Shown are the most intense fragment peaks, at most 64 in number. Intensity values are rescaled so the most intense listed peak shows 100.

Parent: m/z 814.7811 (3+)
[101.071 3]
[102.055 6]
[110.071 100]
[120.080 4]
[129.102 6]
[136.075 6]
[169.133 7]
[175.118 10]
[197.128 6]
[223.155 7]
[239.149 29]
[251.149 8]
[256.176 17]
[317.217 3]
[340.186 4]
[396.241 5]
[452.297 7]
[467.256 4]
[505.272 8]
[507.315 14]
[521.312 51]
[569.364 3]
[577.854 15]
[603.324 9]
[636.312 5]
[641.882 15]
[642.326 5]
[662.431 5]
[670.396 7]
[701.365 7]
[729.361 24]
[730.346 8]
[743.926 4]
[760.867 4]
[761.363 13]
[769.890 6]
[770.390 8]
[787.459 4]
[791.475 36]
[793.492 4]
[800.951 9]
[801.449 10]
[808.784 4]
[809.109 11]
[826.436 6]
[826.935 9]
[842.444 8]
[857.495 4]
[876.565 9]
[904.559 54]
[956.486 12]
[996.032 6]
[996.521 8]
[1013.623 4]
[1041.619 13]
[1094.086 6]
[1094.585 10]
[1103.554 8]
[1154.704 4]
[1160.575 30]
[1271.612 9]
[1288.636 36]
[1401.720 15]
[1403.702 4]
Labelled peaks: 101.071 imm(Q); 102.055 imm(E); 110.071 imm(H); 120.080 b2-NH3²⁺; 169.133 internal PV-CO; 175.118 y1; 197.128 internal PV; 223.155 internal LH-CO; 239.149 b2-NH3; 251.149 internal LH; 256.176 b2; 340.186 internal PLE; 396.241 b7²⁺; 452.297 b4; 505.272 y4; 521.312 b9²⁺; 577.854 b10²⁺; 636.312 y11-NH3²⁺; 641.882 b11²⁺; 642.326 y5; 662.431 b6; 670.396 b12²⁺; 701.365 y12²⁺; 729.361 y6; 743.926 b13²⁺; 769.890 y13²⁺; 770.390 y13²⁺+i; 791.475 b7; 800.951 b14²⁺; 801.449 b14²⁺+i; 808.784 prec-H2O³⁺; 809.109 prec-NH3³⁺; 826.436 y14²⁺; 826.935 y14²⁺+i; 842.444 y7; 857.495 b15²⁺; 876.565 a8; 904.559 b8; 956.486 y8; 996.032 y17²⁺; 1013.623 a9; 1041.619 b9; 1094.086 y19²⁺; 1094.585 y19²⁺+i; 1103.554 y9; 1154.704 b10; 1160.575 y10; 1271.612 y11-NH3; 1288.636 y11; 1401.720 y12
Proposed sequence: VRPVPLELHIQGFNISHTQTR, probability 0.99
Chemical formula: C109H176N34O30; Error: -3.1 ppm; Intensity explained: 88%; Backbone bonds with an ion: 15 of 20; Protein: U5 small nuclear ribonucleoprotein 200 kDa helicase (SNRNP200, O75643); Taxon: Homo sapiens; Measured neutral mass: 2441.321 Da

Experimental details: Sample from Homo sapiens. Experimental condition: run type: fraction series; strain: HCCLM3; material: cells; health: hepatocellular carcinoma; method: Q Exactive, data-dependent LC-MS/MS. Note that fragmentation was by HCD.